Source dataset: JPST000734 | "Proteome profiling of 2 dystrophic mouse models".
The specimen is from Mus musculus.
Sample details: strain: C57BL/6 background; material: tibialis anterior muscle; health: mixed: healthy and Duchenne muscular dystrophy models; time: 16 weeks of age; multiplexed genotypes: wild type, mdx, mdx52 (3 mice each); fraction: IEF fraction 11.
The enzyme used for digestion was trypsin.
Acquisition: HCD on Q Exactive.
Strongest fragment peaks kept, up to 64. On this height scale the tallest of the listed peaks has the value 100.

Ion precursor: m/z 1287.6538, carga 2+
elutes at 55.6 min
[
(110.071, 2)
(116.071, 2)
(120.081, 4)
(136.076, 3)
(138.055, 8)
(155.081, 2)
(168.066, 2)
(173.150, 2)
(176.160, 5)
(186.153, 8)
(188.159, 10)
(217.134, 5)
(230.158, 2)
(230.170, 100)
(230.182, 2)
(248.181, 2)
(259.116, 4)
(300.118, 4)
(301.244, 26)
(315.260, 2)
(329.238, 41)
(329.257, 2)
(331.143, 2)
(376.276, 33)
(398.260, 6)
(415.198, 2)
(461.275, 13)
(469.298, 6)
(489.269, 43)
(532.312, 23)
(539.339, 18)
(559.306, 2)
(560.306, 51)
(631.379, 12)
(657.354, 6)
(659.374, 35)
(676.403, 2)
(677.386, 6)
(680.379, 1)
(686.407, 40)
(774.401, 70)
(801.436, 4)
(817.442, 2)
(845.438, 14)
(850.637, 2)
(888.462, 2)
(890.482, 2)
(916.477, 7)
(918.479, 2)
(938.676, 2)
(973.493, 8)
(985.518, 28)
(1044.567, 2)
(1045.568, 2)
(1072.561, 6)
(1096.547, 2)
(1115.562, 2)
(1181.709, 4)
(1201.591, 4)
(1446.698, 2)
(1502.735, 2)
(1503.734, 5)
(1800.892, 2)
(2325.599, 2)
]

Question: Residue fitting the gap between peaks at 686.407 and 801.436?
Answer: The two peaks differ by 115.029; this matches aspartate (D), residue mass 115.027.

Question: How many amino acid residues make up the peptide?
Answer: 20 residues in total.

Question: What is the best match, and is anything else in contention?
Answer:
* [TMT6plex]-VC[Carbamidomethyl]AVN[Deamidated]AAGVGPFSEPSDFYK[TMT6plex] 99%

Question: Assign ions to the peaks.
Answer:
376.28 → y1
539.34 → y2
686.41 → y3
801.44 → y4
888.46 → y5
985.52 → y6
1201.59 → y8
1502.74 → y11
1800.89 → y15
329.24 → b1
489.27 → b2
560.31 → b3
659.37 → b4
774.40 → b5
845.44 → b6
916.48 → b7
973.49 → b8
1072.56 → b9
1096.55 → y7-H2O
301.24 → a1
461.28 → a2
532.31 → a3
631.38 → a4
817.44 → a6
1044.57 → a9
155.08 → internal GP
300.12 → internal PSD
331.14 → internal C[Carbamidomethyl]AV
120.08 → imm F
136.08 → imm Y
230.17 → cleaved tag